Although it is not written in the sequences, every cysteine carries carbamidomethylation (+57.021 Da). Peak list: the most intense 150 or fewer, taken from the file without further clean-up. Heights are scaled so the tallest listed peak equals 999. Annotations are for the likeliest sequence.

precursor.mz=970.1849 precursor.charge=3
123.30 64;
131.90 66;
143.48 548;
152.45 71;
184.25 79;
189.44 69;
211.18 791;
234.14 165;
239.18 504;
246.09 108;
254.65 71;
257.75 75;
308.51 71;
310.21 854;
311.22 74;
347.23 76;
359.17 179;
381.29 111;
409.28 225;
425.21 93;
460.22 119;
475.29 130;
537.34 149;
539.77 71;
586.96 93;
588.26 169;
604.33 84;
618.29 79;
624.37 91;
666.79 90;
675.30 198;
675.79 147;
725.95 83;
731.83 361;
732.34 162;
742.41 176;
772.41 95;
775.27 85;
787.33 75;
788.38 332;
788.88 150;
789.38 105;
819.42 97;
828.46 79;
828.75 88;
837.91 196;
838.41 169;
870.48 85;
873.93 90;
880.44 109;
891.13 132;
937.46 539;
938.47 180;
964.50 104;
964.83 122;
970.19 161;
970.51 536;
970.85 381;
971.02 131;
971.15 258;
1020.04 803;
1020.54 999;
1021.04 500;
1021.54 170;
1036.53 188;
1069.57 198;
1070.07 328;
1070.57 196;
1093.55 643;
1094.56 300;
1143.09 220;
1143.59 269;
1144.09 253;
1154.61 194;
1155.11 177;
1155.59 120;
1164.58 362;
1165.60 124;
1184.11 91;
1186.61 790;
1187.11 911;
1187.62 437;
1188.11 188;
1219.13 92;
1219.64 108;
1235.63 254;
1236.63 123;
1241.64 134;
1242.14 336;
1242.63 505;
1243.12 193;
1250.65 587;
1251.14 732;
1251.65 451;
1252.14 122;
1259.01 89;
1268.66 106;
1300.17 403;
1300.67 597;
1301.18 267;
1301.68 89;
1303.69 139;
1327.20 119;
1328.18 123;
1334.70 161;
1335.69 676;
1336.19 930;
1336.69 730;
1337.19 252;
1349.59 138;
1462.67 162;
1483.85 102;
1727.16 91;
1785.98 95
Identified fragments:
211.18 → a2
239.18 → b2
310.21 → b3
311.22 → b3 isotope
381.29 → a4
409.28 → b4
425.21 → y3
537.34 → b5
588.26 → y4
624.37 → b6
742.41 → y12++
870.48 → b8
964.50 → prec-NH3+++
964.83 → prec-NH3+++ isotope
970.19 → prec+++
1020.04 → y17++
1020.54 → y17++ isotope
1021.04 → y17++ 2nd isotope
1021.54 → y17++ 3rd isotope
1069.57 → y18++
1070.07 → y18++ isotope
1070.57 → y18++ 2nd isotope
1143.09 → y19++
1143.59 → y19++ isotope
1144.09 → y19++ 2nd isotope
1154.61 → y20-CH4SO++
1155.11 → y20-CH4SO++ isotope
1186.61 → y20++
1187.11 → y20++ isotope
1187.62 → y20++ 2nd isotope
1188.11 → y20++ 3rd isotope
1241.64 → y21-H2O++
1242.14 → y21-NH3++
1242.63 → y21-NH3++ isotope
1243.12 → y21-NH3++ 2nd isotope
1250.65 → y21++
1251.14 → y21++ isotope
1251.65 → y21++ 2nd isotope
1252.14 → y21++ 3rd isotope
1300.17 → y22++
1300.67 → y22++ isotope
1301.18 → y22++ 2nd isotope
1301.68 → y22++ 3rd isotope
1303.69 → y23-CH4SO++
1335.69 → y23++
1336.19 → y23++ isotope
1336.69 → y23++ 2nd isotope
1337.19 → y23++ 3rd isotope
Top candidate: (+26.02)-LVAVQSM(+15.99)VPLETDVRLLSDIVYYDK
Assignment confidence: 35%
Observed mass: 2907.533 Da

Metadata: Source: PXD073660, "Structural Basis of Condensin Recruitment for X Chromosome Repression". The sample was taken from Caenorhabditis elegans. Recombinant proteins cross-linked with 0.5 mM BS3, cross-linked bands excised from SDS-PAGE, in-gel trypsin digest; Vanquish Neo with 50 cm µPAC Neo column, 60 min gradient; Orbitrap Ascend DDA, stepped HCD. Recorded for this sample: treatment: BS3 cross-linking; dose: 0.5 mM BS3; extract: in-gel trypsin digest of cross-linked bands. Enzymatic digestion was performed using trypsin. Data were collected on Orbitrap Ascend.